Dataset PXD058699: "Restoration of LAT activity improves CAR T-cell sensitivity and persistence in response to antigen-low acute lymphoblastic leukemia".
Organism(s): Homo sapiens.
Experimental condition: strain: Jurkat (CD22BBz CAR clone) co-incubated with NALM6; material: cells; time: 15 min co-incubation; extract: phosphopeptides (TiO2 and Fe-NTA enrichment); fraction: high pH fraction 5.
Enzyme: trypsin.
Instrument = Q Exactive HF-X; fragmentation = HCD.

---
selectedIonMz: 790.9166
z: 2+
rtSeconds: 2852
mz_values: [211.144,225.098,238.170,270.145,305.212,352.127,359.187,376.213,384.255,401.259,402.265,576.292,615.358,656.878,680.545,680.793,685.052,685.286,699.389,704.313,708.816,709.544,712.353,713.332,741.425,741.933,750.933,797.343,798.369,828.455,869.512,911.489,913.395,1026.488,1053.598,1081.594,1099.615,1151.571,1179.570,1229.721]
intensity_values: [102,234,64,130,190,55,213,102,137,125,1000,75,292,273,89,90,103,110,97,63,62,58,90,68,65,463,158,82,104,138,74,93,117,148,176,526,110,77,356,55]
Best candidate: IGT[+79.9663]PTR[+6.0201]PC[+57.0215]PLPPGK[+4.0251] (strong)
Elemental formula: C60[13C]6H108[2H]4N19O21PS
Theoretical neutral mass: 1579.8191 Da
Precursor mass error: -0.3 ppm
Bonds covered: 4 of 13
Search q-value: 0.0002
Protein's organism: Homo sapiens
Measured neutral mass: 1579.819 Da
Order not shown by the fragments: I1-T3, P4-R6, P7-L10, P12-K14
Ion assignments:
mz,ion
211.144,int(PL)
305.212,y3
352.127,b3
384.255,y4-H2O
402.265,y4
615.358,y11^2+
656.878,y12-H3PO4^2+
712.353,b6
741.933,prec-H3PO4^2+
1081.594,b10-H3PO4
1151.571,a10
1179.570,b10